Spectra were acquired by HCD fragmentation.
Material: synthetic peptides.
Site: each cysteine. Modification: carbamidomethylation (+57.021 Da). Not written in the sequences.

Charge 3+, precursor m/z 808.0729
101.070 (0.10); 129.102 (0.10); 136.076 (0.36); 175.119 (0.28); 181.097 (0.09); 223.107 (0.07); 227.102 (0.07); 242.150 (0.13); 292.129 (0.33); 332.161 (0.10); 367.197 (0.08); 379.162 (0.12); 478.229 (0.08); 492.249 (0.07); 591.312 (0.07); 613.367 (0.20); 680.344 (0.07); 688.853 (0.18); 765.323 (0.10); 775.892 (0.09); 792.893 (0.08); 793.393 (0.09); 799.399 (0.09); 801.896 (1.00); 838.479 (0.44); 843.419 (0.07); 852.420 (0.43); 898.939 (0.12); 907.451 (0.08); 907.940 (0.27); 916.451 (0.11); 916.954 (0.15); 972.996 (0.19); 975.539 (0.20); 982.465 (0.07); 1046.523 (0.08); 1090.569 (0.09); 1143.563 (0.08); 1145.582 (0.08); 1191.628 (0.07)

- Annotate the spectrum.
  801.896 is y14^2+ | 838.479 is y7 | 852.420 is y15^2+ | 136.076 is immonium Y | 292.129 is internal-YQ | 175.119 is y1 | 907.940 is y16-NH3^2+ | 613.367 is y5 | 975.539 is y8 | 972.996 is y17^2+ | 688.853 is y12^2+ | 916.954 is y16^2+ iso1 | 242.150 is internal-QL | 379.162 is internal-SYQ | 916.451 is y16^2+ | 101.070 is immonium Q | 332.161 is b3-H2O | 1090.569 is y9 | 793.393 is y14-NH3^2+ | 792.893 is y14-H2O^2+ | 1046.523 is b9 | 907.451 is y16-H2O^2+ | 478.229 is b4 | 680.344 is y12-NH3^2+ | 591.312 is b5 | 227.102 is internal-PE | 843.419 is y15-H2O^2+ | 492.249 is internal-SYQL | 1191.628 is y10

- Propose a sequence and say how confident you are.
  VSYQLQTPEGQTDHPQPILDR (prob. 99%)